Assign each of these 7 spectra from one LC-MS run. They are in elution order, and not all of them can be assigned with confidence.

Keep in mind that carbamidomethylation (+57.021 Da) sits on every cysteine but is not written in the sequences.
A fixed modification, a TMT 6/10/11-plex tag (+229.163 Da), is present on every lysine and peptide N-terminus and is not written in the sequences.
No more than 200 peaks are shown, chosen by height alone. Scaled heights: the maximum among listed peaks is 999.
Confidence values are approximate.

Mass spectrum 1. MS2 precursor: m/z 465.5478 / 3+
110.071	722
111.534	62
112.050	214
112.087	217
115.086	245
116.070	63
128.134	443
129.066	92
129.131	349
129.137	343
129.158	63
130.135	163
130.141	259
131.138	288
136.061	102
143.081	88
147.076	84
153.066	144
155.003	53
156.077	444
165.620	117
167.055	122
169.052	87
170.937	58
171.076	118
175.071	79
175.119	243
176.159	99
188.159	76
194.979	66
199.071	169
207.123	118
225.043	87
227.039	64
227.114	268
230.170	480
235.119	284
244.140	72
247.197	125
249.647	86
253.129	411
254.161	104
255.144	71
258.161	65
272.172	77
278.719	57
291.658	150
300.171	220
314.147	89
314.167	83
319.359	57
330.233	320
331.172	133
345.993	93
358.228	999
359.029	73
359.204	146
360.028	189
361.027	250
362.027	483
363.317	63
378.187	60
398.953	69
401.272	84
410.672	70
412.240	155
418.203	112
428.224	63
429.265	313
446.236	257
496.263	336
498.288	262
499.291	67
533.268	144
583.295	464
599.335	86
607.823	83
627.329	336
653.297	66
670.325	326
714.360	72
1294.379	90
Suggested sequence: QAS[+79.9663]ESSSRPH
Estimated confidence: firm
Runners-up: none found
Calculated mass: 1393.6190 Da
Backbone bonds with an ion: 7 of 9
From protein: Uridine-cytidine kinase 2 (UCK2, Q9BZX2)
Residues: 252-261
Peak annotations:
156.077 y1
253.129 y2
496.263 y4
583.295 y5
670.325 y6
358.228 b1
429.265 b2
235.119 y2-H2O
653.297 y6-NH3
412.240 b2-NH3
498.288 b3-H3PO4
627.329 b4-H3PO4
714.360 b5-H3PO4
330.233 a1
401.272 a2
147.076 internal-SS-CO
175.071 internal-SS
244.140 internal-SR
254.161 internal-RP
331.172 internal-SSR
418.203 internal-SSSR
428.224 internal-SSRP
110.071 imm(H)
112.087 imm(R-NH3)
230.170 intact tag
128.134 tag reporter
129.131 tag reporter
129.137 tag reporter
130.135 tag reporter
130.141 tag reporter
131.138 tag reporter
499.291 b3-H3PO4 iso1

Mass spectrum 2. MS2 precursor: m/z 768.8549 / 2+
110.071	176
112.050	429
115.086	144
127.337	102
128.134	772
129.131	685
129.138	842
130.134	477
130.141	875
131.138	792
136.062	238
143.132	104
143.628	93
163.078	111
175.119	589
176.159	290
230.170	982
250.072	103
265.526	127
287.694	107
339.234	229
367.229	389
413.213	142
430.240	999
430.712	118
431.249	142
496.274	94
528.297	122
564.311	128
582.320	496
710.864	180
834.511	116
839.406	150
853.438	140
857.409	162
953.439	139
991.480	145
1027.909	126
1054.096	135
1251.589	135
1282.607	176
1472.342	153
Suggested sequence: HTNPSSSS[+79.9663]PGTR
Estimated confidence: fair
Runners-up: HTNPSSS[+79.9663]SPGTR (speculative)
The doubt is over which residue is modified.
From protein: Transforming growth factor-beta receptor-associated protein 1 (TGFBRAP1, Q8WUH2)
Residues: 848-859
Peak annotations, taking the likeliest candidate:
175.119 y1
430.240 y4
367.229 b1
582.320 b3
853.438 b6
413.213 y4-NH3
857.409 y9-H3PO4
564.311 b3-H2O
339.234 a1
110.071 imm(H)
230.170 intact tag
128.134 tag reporter
129.131 tag reporter
129.138 tag reporter
130.134 tag reporter
130.141 tag reporter
131.138 tag reporter

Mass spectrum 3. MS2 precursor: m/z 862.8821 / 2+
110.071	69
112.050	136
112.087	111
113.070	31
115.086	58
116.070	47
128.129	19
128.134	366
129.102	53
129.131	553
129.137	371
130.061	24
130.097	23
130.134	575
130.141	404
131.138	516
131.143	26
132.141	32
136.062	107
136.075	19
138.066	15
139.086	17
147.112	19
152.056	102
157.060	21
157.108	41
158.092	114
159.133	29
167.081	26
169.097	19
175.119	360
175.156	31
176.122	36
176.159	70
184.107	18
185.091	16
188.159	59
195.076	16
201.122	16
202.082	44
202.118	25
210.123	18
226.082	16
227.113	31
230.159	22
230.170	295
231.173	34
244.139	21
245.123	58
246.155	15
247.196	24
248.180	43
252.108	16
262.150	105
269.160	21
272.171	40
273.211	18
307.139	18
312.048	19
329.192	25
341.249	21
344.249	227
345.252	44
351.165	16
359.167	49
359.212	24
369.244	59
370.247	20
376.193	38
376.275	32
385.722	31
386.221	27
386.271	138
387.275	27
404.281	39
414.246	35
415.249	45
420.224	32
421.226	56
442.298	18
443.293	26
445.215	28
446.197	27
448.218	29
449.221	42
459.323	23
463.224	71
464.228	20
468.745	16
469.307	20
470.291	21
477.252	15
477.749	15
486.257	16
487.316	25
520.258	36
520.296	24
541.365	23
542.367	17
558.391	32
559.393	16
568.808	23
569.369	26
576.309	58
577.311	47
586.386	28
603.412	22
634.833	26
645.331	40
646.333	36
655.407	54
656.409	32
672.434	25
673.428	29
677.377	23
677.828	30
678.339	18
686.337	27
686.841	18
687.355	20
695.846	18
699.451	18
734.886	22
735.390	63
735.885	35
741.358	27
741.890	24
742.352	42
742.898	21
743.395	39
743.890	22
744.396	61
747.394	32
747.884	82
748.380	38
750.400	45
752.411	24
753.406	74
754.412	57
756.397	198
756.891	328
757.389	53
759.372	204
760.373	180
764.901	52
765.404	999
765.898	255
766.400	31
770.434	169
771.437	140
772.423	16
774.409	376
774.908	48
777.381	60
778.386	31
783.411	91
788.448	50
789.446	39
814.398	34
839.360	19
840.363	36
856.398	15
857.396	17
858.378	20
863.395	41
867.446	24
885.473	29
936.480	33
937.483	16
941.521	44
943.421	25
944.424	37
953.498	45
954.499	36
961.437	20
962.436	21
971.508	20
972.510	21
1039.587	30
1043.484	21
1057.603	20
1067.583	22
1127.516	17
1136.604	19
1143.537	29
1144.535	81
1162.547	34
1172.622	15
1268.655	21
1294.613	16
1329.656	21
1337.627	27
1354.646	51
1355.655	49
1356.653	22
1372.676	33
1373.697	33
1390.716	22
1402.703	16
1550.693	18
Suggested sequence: RTVS[+79.9663]DNS[+79.9663]LSNSR
Estimated confidence: firm
Runners-up: none found
Calculated mass: 1723.7494 Da
Backbone bonds with an ion: 8 of 11
From protein: Formin-binding protein 1 (FNBP1, Q96RU3)
Residues: 293-304
Peak annotations:
175.119 y1
262.150 y2
376.193 y3
463.224 y4
576.309 y5
386.271 b1
487.316 b2
586.386 b3
157.108 y1-H2O
158.092 y1-NH3
244.139 y2-H2O
245.123 y2-NH3
359.167 y3-NH3
445.215 y4-H2O
446.197 y4-NH3
645.331 y6-H3PO4
759.372 y7-H3PO4
469.307 b2-H2O
470.291 b2-NH3
655.407 b4-H3PO4
770.434 b5-H3PO4
459.323 a2
558.391 a3
112.087 imm(R-NH3)
230.170 intact tag
128.129 tag reporter
128.134 tag reporter
129.131 tag reporter
129.137 tag reporter
130.134 tag reporter
130.141 tag reporter
131.138 tag reporter
131.143 tag reporter
132.141 tag reporter iso1
176.122 y1 iso1
231.173 intact tag iso1
387.275 b1 iso1
464.228 y4 iso1
559.393 a3 iso1
656.409 b4-H3PO4 iso1
760.373 y7-H3PO4 iso1
771.437 b5-H3PO4 iso1

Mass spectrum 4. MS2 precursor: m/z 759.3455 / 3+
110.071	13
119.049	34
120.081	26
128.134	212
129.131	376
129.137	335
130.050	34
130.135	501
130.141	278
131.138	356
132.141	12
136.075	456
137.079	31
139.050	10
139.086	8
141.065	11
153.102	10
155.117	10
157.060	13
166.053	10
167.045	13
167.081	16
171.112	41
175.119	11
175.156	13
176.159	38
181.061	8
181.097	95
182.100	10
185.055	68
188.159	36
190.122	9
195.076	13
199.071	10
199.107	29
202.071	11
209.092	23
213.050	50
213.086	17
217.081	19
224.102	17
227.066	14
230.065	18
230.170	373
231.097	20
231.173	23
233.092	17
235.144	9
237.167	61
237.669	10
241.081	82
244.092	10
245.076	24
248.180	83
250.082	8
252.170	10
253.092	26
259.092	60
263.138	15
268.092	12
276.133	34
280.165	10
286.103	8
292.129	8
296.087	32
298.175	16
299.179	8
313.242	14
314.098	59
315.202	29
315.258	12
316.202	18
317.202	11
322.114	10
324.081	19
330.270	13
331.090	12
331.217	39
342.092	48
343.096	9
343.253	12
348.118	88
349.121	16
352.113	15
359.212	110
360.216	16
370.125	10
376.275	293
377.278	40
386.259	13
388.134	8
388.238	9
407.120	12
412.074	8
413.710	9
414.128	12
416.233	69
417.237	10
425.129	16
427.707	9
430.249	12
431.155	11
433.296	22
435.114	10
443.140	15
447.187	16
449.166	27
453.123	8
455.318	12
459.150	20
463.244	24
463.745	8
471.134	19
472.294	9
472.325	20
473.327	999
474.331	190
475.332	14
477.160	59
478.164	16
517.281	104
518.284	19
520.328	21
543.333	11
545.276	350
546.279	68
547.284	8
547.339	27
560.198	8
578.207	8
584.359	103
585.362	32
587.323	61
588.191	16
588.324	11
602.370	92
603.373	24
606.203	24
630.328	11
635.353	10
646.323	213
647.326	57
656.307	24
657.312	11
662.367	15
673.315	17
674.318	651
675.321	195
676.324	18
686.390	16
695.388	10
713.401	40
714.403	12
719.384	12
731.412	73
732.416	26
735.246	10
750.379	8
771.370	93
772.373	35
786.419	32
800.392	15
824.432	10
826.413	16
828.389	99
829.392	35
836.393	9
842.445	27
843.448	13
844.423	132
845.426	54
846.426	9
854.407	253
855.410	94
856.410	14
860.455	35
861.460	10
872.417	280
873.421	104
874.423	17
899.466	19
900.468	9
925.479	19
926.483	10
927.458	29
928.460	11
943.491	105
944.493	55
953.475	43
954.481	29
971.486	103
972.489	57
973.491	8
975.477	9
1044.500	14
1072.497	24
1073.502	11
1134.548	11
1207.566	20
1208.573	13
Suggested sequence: EGEEPTVYS[+79.9663]DEEEPK
Estimated confidence: good
Runners-up: none found
Calculated mass: 2275.0187 Da
Backbone bonds with an ion: 14 of 14
From protein: Membrane-associated progesterone receptor component 1 (PGRMC1, O00264)
Residues: 173-187
Peak annotations:
376.275 y1
473.327 y2
237.167 y2++
602.370 y3
731.412 y4
860.455 y5
975.477 y6
359.212 b1
416.233 b2
545.276 b3
674.318 b4
771.370 b5
872.417 b6
971.486 b7
1134.548 b8
455.318 y2-H2O
584.359 y3-H2O
713.401 y4-H2O
842.445 y5-H2O
1044.500 y7-H3PO4
1207.566 y8-H3PO4
656.307 b4-H2O
854.407 b6-H2O
953.475 b7-H2O
331.217 a1
388.238 a2
517.281 a3
646.323 a4
844.423 a6
943.491 a7
171.112 internal-PT-CO
181.097 internal-PT-H2O
199.107 internal-PT
217.081 internal-DE-CO
227.066 internal-DE-H2O
231.097 internal-EE-CO
235.144 internal-VY-CO
241.081 internal-EE-H2O
245.076 internal-DE
259.092 internal-EE
263.138 internal-VY
280.165 internal-PTV-H2O
298.175 internal-PTV
370.125 internal-EEE-H2O
388.134 internal-EEE
412.074 internal-S[+79.9663]DE
136.075 imm(Y)
230.170 intact tag
128.134 tag reporter
129.131 tag reporter
129.137 tag reporter
130.135 tag reporter
130.141 tag reporter
131.138 tag reporter
132.141 tag reporter iso1
137.079 imm(Y) iso1
182.100 internal-PT-H2O iso1
231.173 intact tag iso1
237.669 y2++ iso1
360.216 b1 iso1
377.278 y1 iso1
417.237 b2 iso1
474.331 y2 iso1
475.332 y2 iso2
518.284 a3 iso1
546.279 b3 iso1
547.284 b3 iso2
585.362 y3-H2O iso1
603.373 y3 iso1
647.326 a4 iso1
657.312 b4-H2O iso1
675.321 b4 iso1
676.324 b4 iso2
714.403 y4-H2O iso1
732.416 y4 iso1
772.373 b5 iso1
843.448 y5-H2O iso1
845.426 a6 iso1
846.426 a6 iso2
855.410 b6-H2O iso1
856.410 b6-H2O iso2
861.460 y5 iso1
873.421 b6 iso1
874.423 b6 iso2
944.493 a7 iso1
954.481 b7-H2O iso1
972.489 b7 iso1
973.491 b7 iso2
1208.573 y8-H3PO4 iso1

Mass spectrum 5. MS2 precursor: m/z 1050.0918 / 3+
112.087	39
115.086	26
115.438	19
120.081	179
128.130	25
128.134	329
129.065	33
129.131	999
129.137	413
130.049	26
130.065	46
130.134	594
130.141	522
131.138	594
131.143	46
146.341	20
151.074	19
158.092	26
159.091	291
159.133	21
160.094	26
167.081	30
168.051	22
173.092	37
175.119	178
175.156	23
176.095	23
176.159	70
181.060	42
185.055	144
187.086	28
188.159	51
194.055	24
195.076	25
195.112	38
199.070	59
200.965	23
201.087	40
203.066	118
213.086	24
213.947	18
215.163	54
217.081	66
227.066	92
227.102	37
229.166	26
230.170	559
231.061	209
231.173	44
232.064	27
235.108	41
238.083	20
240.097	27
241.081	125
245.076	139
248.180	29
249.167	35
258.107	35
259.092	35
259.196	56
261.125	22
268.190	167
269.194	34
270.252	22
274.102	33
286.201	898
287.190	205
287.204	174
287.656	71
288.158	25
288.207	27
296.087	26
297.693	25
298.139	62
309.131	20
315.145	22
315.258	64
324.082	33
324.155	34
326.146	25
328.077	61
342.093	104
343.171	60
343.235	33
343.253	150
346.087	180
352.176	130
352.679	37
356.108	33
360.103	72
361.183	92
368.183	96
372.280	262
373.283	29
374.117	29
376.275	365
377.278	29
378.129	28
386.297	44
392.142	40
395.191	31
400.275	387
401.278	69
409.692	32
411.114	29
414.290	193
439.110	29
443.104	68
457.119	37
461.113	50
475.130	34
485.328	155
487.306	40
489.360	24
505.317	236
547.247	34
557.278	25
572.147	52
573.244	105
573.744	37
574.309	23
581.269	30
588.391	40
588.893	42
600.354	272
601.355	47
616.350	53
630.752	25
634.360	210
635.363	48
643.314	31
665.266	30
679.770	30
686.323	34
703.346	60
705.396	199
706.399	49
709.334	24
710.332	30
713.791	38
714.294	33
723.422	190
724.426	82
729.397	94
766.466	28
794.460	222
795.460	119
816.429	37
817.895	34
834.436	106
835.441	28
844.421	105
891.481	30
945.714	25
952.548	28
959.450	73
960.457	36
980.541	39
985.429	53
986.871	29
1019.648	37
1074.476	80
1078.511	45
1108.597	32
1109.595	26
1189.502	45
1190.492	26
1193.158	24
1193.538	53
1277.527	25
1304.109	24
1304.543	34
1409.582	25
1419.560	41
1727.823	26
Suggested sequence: GLPPEAWQEECPS[+79.9663]DS[+79.9663]EEDEGRGER
Estimated confidence: firm
Runners-up: none found
Calculated mass: 3147.2369 Da
Backbone bonds with an ion: 11 of 23
From protein: Furin (FURIN, P09958)
Residues: 761-784
Peak annotations:
175.119 y1
361.183 y3
574.309 y5
287.656 y5++
703.346 y6
352.176 y6++
409.692 y7++
287.190 b1
400.275 b2
723.422 b5
794.460 b6
980.541 b7
1108.597 b8
158.092 y1-NH3
343.171 y3-H2O
557.278 y5-NH3
686.323 y6-NH3
573.244 y10-H3PO4++
630.752 y11-H3PO4++
259.196 a1
372.280 a2
766.466 a6
952.548 a7
298.139 internal-PEA
324.155 internal-PPE
356.108 internal-EED-H2O
374.117 internal-EED
395.191 internal-PPEA
581.269 internal-PPEAW
709.334 internal-PPEAWQ
112.087 imm(R-NH3)
159.091 imm(W)
230.170 intact tag
128.130 tag reporter
128.134 tag reporter
129.131 tag reporter
129.137 tag reporter
130.134 tag reporter
130.141 tag reporter
131.138 tag reporter
131.143 tag reporter
160.094 imm(W) iso1
231.173 intact tag iso1
288.158 y5++ iso1
352.679 y6++ iso1
373.283 a2 iso1
401.278 b2 iso1
573.744 y10-H3PO4++ iso1
724.426 b5 iso1
795.460 b6 iso1
1109.595 b8 iso1

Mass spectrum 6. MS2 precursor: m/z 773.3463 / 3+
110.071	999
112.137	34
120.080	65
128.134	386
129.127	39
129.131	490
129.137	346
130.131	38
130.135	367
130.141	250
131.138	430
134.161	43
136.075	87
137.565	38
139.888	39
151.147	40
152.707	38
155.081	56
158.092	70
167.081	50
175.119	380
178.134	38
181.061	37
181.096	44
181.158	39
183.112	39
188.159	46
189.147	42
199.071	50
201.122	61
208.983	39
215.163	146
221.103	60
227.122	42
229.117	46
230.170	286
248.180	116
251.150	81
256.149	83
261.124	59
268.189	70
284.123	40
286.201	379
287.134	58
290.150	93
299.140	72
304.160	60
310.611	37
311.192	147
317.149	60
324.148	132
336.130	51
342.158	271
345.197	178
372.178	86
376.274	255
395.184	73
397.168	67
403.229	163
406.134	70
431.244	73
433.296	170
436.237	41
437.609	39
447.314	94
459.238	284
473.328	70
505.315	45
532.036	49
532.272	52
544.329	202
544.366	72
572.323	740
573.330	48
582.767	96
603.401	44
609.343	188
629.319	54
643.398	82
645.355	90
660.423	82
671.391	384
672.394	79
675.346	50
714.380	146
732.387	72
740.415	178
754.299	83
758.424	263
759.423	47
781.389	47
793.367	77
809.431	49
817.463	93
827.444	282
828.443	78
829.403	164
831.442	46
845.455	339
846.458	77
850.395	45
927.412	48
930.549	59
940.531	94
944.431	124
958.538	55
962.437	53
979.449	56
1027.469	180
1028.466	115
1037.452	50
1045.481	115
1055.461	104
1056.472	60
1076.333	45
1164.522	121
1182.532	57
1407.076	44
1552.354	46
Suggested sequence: DNLVSSIHT[+79.9663]DDS[+79.9663]LEVER
Estimated confidence: fair
Runners-up: DNLVSS[+79.9663]IHTDDS[+79.9663]LEVER (speculative)
The doubt is over which residue is modified.
From protein: Zinc finger MYM-type protein 4 (ZMYM4, Q5VZL5)
Residues: 99-115
Peak annotations, taking the likeliest candidate:
175.119 y1
304.160 y2
403.229 y3
532.272 y4
645.355 y5
345.197 b1
459.238 b2
572.323 b3
671.391 b4
758.424 b5
845.455 b6
958.538 b7
158.092 y1-NH3
287.134 y2-NH3
714.380 y6-H3PO4
829.403 y7-H3PO4
944.431 y8-H3PO4
740.415 b5-H2O
827.444 b6-H2O
940.531 b7-H2O
431.244 a2
544.329 a3
643.398 a4
817.463 a6
930.549 a7
183.112 internal-SI-H2O
201.122 internal-SI
229.117 internal-EV
251.150 internal-IH
110.071 imm(H)
230.170 intact tag
128.134 tag reporter
129.127 tag reporter
129.131 tag reporter
129.137 tag reporter
130.131 tag reporter
130.135 tag reporter
130.141 tag reporter
131.138 tag reporter
573.330 b3 iso1
672.394 b4 iso1
759.423 b5 iso1
828.443 b6-H2O iso1
846.458 b6 iso1

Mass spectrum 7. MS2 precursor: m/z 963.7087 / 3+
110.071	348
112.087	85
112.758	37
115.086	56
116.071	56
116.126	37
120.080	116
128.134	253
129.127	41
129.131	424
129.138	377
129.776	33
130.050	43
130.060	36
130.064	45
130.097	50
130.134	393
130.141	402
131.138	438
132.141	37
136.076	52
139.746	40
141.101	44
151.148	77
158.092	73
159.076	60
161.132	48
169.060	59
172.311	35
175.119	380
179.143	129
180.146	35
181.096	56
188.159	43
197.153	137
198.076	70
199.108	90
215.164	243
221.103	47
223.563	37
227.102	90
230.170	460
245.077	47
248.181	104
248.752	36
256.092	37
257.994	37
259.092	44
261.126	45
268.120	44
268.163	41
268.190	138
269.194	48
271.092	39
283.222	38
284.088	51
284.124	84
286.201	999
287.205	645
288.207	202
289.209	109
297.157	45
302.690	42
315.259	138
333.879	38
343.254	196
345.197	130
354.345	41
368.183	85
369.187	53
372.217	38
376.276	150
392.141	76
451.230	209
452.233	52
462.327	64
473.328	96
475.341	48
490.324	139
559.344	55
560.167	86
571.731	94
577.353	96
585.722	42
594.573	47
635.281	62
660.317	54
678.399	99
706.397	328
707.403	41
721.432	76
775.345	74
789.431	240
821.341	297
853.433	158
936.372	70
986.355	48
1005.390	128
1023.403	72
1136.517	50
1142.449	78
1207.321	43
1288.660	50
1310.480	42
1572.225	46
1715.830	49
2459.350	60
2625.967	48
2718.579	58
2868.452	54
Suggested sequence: IFSEM[+15.9949]PEGES[+79.9663]AQHSDGES[+79.9663]DFER
Estimated confidence: good
Runners-up: IFSEM[+15.9949]PEGESAQHS[+79.9663]DGES[+79.9663]DFER (speculative)
The doubt is over which residue is modified.
Calculated mass: 2888.1088 Da
Backbone bonds with an ion: 7 of 21
From protein: Zinc finger and SCAN domain-containing protein 2 (ZSCAN2, Q7Z7L9)
Residues: 159-180
Peak annotations, taking the likeliest candidate:
175.119 y1
451.230 y3
343.254 b1
490.324 b2
577.353 b3
706.397 b4
853.433 b5
158.092 y1-NH3
635.281 y5-H3PO4
821.341 y7-H3PO4
936.372 y8-H3PO4
1023.403 y9-H3PO4
559.344 b3-H2O
789.431 b5-CH4SO
315.259 a1
462.327 a2
678.399 a4
284.124 internal-PEG
110.071 imm(H)
112.087 imm(R-NH3)
120.080 imm(F)
230.170 intact tag
128.134 tag reporter
129.127 tag reporter
129.131 tag reporter
129.138 tag reporter
130.134 tag reporter
130.141 tag reporter
131.138 tag reporter
132.141 tag reporter iso1
452.233 y3 iso1
707.403 b4 iso1

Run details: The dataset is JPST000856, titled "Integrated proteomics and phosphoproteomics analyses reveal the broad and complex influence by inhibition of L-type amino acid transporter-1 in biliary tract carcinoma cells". The biological material was derived from Homo sapiens. The sample: strain: KKU-100; material: biliary tract cancer cells; extract: IMAC phosphopeptide enrichment. The enzyme used for digestion was trypsin. Spectra were acquired on Q Exactive.